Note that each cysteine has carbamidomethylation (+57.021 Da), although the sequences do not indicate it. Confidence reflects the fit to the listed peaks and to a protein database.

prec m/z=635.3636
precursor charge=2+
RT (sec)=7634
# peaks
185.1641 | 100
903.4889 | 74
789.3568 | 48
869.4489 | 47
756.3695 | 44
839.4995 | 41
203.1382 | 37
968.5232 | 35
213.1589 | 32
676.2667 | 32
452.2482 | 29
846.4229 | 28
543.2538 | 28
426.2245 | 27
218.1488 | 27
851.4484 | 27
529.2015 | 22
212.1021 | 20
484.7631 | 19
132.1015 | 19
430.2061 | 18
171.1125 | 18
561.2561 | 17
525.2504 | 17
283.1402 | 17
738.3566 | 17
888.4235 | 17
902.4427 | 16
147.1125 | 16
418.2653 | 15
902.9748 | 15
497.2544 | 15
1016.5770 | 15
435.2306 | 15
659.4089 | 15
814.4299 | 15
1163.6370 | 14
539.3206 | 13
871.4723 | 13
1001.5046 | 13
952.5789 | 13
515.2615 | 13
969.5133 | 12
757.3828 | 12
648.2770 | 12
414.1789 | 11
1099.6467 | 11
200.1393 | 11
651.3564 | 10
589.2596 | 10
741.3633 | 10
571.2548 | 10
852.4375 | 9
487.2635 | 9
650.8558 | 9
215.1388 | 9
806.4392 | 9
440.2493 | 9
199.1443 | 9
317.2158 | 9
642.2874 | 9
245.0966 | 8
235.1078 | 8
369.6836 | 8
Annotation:
869.4489 b(9)
756.3695 b(8)
203.1382 y(2)
968.5232 b(10)
212.1021 b(2)
132.1015 y(1)
430.2061 b(4)
283.1402 b(3)
738.3566 b(8)-H2O
539.3206 int. PAGTIV
440.2493 int. PAGTI
Candidate sequences:
* NPAFPAGTIVVAL [99%]
Elemental formula: C60H96N14O16
Calculated mass: 1268.7129 Da
Precursor error: -0.2 ppm
Matched intensity: 21%
Measured neutral mass: 1268.713 Da
Peptide ends: one end was not made by the enzyme
Residues the ladder does not order: N1-P2, P5-T8

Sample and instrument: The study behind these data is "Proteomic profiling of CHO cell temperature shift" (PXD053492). The sample was prepared from Cricetulus griseus. Recorded for this sample: strain: CHO-K1 (monoclonal antibody producing); material: cells; medium: SFM-II; treatment: temperature shift to 31 °C. Digestion protease: trypsin. Acquired on Orbitrap Eclipse with HCD.